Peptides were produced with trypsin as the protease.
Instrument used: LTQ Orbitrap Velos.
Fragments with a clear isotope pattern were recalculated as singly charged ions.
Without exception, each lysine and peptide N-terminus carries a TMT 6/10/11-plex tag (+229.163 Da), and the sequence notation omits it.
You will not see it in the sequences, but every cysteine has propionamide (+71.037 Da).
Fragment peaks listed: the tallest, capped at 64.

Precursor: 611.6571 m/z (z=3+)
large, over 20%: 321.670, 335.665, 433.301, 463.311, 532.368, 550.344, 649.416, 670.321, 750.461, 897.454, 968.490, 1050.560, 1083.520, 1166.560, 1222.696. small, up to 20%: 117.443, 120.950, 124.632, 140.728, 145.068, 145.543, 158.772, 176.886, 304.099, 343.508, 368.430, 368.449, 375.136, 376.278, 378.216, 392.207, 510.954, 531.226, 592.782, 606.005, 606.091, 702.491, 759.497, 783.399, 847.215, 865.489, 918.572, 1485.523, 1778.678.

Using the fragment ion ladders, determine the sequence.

The neutral mass of the precursor (m/z 611.6571, 3+) is 1831.949 Da.

Stepping through the y ions from the C-terminus, beginning from water plus a proton (19.018):
y1 376.278: +357.260 = K(+229.16)
y2 463.311: +87.033 = S
y3 550.344: +87.033 = S
y4 649.416: +99.072 = V
y5 750.461: +101.045 = T
y6 865.489: +115.028 = D
y8 1050.560: +185.071 = possibly A + N, or G + Q (order not shown)
Whole peptide (MH+) minus the last y ion: 782.40 = residues not identified by this step

b series from the N-terminal end, starting value H+ (1.007):
b 670.321: +669.314 = residues not identified by this step
b 783.399: +113.078 = L/I
b 897.454: +114.055 = N
b 968.490: +71.036 = A
b 1083.520: +115.030 = D

What the steps support is <gap 669.314>LNADTVSSK; they leave the rest open. L stands for leucine or isoleucine, which have the same mass.

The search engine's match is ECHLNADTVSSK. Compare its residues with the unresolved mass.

669.314 Da is [+229.1629]-EC[+71.0371]H, whose residues add up to 669.311.
Its calculated mass is 1831.950 Da, and the precursor gives 1831.949.

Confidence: 99%
Ion assignments:
ion	m/z
y1	376.278
y2	463.311
y3	550.344
y4	649.416
y5	750.461
y6	865.489
y8	1050.560
b3	670.321
b3++	335.665
b4	783.399
b4++	392.207
b5	897.454
b6	968.490
b7	1083.520
b8++	592.782
b8-H2O	1166.560